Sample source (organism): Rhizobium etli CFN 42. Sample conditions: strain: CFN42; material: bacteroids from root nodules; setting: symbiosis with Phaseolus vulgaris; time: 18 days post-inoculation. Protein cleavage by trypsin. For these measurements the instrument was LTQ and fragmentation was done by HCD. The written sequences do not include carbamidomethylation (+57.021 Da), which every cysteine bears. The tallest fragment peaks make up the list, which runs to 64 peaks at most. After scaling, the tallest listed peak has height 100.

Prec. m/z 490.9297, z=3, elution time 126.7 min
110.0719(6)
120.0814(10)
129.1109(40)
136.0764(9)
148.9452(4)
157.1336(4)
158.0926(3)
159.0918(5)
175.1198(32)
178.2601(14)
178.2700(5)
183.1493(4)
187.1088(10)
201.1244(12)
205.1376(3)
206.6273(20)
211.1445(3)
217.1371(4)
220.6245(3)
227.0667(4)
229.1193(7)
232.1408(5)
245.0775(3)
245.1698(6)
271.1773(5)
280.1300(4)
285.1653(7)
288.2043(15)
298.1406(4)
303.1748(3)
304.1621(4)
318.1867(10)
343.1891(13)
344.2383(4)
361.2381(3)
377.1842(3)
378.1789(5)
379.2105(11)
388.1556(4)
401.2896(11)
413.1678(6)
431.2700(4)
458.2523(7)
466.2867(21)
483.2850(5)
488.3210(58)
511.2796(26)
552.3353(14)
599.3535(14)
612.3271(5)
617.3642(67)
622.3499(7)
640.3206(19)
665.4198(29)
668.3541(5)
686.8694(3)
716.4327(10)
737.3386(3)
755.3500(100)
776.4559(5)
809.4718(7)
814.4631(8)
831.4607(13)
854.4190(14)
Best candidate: RWPAEDVESLIR (99%)
Mods: none
Share of listed intensity explained: 60%
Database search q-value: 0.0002
Organism: Rhizobium etli
Order not shown by the fragments: R1-W2
Peak labels: y1-NH3 (158.09); immonium W (159.09); y1 (175.12); SL internal (201.12); b3^2 (220.62); ED-H2O internal (227.07); VE internal (229.12); ED internal (245.08); y2-NH3 (271.18); PAE-H2O internal (280.13); y2 (288.20); PAE internal (298.14); b2 (343.19); b6^2 (378.18); y3 (401.29); PAED internal (413.17); a4 (483.29); y4 (488.32); b4 (511.28); y5-H2O (599.35); a5 (612.33); y5 (617.36); b5 (640.32); y6 (716.43); b6-H2O (737.34); b6 (755.35); y7 (831.46); b7 (854.42)